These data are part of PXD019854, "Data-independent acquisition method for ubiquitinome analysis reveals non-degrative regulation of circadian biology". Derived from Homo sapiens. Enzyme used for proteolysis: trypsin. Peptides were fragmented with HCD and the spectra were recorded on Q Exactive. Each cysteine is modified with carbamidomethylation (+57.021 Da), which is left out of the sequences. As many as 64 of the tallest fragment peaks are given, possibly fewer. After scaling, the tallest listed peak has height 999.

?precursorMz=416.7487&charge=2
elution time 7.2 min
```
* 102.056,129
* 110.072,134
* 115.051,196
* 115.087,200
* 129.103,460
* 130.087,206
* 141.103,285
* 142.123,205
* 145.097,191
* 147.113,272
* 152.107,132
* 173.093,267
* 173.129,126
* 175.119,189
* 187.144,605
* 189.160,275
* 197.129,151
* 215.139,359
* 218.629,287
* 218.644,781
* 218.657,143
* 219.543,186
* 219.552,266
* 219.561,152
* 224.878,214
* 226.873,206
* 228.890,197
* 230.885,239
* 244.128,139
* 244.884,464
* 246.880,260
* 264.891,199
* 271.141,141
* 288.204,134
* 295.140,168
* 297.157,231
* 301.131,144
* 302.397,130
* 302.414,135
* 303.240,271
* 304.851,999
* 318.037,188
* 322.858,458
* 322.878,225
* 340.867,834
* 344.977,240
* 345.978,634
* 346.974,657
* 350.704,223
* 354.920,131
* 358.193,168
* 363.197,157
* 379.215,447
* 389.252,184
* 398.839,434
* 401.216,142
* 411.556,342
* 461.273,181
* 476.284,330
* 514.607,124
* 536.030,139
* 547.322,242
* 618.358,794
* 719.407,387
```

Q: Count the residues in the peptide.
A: 7 amino acid residues.

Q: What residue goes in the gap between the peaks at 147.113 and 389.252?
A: For a gap of 242.139, the match is lysine (K) with a diglycine remnant of ubiquitin, with residue mass 242.138.

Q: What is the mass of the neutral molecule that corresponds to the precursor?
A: The value is 831.483 Da, the product of (m/z − 1.00728) and 2.

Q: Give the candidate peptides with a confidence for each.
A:
1) ITAASK[GG]K, 0.99

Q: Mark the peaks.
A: y1-H2O (129.103); y1-NH3 (130.087); y1 (147.113); a2 (187.144); b2-H2O (197.129); b2 (215.139); y2 (389.252); y3 (476.284); y4 (547.322); y5 (618.358); y6 (719.407)

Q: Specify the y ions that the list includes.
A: y1, y2, y3, y4, y5 and y6.

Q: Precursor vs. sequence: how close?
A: Theory gives m/z 416.7480; the error is then +1.7 ppm.

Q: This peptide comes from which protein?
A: Large ribosomal subunit protein eL14 (RPL14, P50914), residues 166 to 172.